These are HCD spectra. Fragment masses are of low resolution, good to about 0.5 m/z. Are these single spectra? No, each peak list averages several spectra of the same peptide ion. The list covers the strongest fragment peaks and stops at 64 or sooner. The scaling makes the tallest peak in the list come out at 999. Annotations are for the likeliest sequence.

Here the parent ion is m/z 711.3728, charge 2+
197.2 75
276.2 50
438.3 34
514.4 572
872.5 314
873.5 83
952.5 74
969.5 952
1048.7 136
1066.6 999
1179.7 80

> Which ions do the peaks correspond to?
y2	276.2
y4	514.4
y8	872.5
y8 isotope	873.5
y9-NH3	952.5
y9	969.5
y10-H2O	1048.7
y10	1066.6
y11	1179.7

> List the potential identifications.
EILPPGSVDHTTR
How sure: 0.99

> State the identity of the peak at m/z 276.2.
It is y2 at m/z 276.2: the last 2 residues (TR), charge 1+.

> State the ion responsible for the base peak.
m/z: 1066.6 | Ion: y10 | Description: the last 10 residues (PPGSVDHTTR), charge 1+

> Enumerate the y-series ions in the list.
y2, y4, y8, y9, y10 and y11.